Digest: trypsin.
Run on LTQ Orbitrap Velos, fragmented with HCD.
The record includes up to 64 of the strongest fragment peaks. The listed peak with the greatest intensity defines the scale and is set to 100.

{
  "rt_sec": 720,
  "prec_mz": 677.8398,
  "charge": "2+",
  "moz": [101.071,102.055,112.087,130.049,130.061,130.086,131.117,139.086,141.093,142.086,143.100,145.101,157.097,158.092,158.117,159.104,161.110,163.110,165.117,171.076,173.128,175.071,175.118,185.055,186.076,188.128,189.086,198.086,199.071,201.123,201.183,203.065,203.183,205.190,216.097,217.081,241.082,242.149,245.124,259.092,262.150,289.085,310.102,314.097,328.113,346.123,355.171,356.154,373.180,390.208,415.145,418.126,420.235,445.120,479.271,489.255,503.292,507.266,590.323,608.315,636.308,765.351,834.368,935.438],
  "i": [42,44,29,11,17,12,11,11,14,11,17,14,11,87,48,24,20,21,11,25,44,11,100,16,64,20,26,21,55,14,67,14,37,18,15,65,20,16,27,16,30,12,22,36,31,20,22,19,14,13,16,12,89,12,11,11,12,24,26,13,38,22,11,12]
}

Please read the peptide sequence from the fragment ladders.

Precursor (2+) at m/z 677.8398: neutral mass 1353.665 Da.

y ladder, starting at 19.018 for water plus a proton, read from the C-terminus:
y1 175.118: +156.100 = R
y2 262.150: +87.032 = S
y3 390.208: +128.058 = Q
y4 503.292: +113.084 = L/I
y5 590.323: +87.031 = S
y? 935.438: +345.115 = residues not identified by this step
From the last y ion up to MH+: 419.23 = D with the terminal +304.21

For the b series, read from the N-terminus and start from a proton (1.007):
b1 420.235: +419.228 = D with the terminal +304.21
b2 507.266: +87.031 = S
b3 636.308: +129.042 = E
b4 765.351: +129.043 = E

Matched to [iTRAQ8plex]-DSEESLQSR, 1353.668 Da calc. Caveat: nothing in these steps tells L from I.

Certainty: 99%
Peak labels:
- 101.071: imm. Q
- 102.055: imm. E
- 112.087: imm. R-NH3
- 158.092: y1-NH3
- 175.118: y1
- 245.124: y2-NH3
- 262.150: y2
- 328.113: internal-SEE-H2O
- 346.123: internal-SEE
- 373.180: y3-NH3
- 390.208: y3
- 420.235: b1
- 479.271: a2
- 489.255: b2-H2O
- 503.292: y4
- 507.266: b2
- 590.323: y5
- 608.315: a3
- 636.308: b3
- 765.351: b4
- 834.368: b5-H2O
- 935.438: y8